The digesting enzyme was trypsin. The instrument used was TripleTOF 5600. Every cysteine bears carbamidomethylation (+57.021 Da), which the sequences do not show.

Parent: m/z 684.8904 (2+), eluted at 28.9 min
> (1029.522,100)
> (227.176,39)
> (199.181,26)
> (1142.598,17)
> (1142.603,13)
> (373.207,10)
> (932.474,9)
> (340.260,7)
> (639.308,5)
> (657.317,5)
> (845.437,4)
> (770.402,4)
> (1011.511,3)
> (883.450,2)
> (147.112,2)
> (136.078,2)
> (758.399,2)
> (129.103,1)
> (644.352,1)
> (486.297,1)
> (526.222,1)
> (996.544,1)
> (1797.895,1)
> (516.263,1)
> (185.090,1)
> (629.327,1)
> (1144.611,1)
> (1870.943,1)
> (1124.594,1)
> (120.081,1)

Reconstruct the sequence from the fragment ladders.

The precursor ion (m/z 684.8904, charge 2+) has a neutral mass of 1367.766 Da.

y ions: C-terminus first, starting mass water plus a proton (19.018):
y1 147.112: +128.094 = K
y3 373.207: +226.095 = a gap that fits E + P (order open)
y4 486.297: +113.090 = L/I
y6 644.352: +158.055 = a gap that fits A + S, or G + T (order open)
y7 758.399: +114.047 = N
y8 845.437: +87.038 = S
y9 932.474: +87.037 = S
y10 1029.522: +97.048 = P
y11 1142.603: +113.081 = L/I
Beyond the last y ion, up to the whole peptide (MH+): 226.17 = a mass that would fit L/I + L/I

b series | from N-terminus | start H+ (1.007):
b2 227.176: +226.169 = a mass that would fit L/I + L/I
b3 340.260: +113.084 = L/I

Reading, N- to C-terminus: <gap 226.169>LPSSN<gap 158.055>L<gap 226.095>K (unresolved stretches are given as masses). Read L as L or I.

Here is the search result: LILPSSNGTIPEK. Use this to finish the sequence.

226.169 = LI (calculated 226.168)
158.055 = GT (calculated 158.069)
226.095 = PE (calculated 226.095)
The peptide's calculated mass is 1367.766 Da.

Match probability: 0.99
Peak annotations:
129.10 y1-H2O
147.11 y1
185.09 PS internal
199.18 a2
227.18 b2
340.26 b3
373.21 y3
486.30 y4
644.35 y6
758.40 y7
845.44 y8
932.47 y9
1011.51 y10-H2O
1029.52 y10
1124.59 y11-H2O
1142.60 y11